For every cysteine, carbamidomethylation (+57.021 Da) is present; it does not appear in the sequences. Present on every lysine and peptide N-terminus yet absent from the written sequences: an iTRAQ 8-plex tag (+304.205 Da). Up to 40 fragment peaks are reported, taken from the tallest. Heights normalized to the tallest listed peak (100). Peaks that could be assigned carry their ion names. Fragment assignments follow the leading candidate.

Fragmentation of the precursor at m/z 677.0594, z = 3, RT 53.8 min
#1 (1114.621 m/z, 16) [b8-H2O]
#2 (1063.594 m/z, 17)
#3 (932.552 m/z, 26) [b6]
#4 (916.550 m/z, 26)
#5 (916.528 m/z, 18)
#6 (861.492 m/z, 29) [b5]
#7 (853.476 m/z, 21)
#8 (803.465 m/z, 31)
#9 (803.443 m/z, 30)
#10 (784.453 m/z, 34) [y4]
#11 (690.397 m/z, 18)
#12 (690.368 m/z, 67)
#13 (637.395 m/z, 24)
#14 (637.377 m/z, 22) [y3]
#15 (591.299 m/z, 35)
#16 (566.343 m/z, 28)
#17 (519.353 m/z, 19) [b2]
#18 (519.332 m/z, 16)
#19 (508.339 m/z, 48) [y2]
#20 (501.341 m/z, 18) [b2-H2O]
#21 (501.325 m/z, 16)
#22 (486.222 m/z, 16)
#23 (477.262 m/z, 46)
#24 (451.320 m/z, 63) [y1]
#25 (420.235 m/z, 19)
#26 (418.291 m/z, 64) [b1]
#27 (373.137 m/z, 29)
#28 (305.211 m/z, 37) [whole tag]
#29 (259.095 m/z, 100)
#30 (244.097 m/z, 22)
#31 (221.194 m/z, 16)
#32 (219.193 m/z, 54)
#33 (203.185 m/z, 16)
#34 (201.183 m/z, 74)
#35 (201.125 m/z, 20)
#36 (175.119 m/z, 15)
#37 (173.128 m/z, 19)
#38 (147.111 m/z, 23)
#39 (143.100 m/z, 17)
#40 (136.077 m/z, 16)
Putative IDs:
1. ITVQDAISLFEGK (secure, 99%)
Modified residues: only the fixed ones | Calculated mass: 2028.1717 Da | Error: -7.5 ppm | Bond coverage: 8 of 12 | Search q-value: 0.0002

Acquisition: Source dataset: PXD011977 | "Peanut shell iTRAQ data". Origin (species): Arachis hypogaea. Recorded for this sample: run type: fraction series; material: shell; extract: high-pH reversed-phase peptide fraction; itraq channels: mixed treatment conditions. Digestion protease: trypsin. For these measurements the instrument was TripleTOF 5600.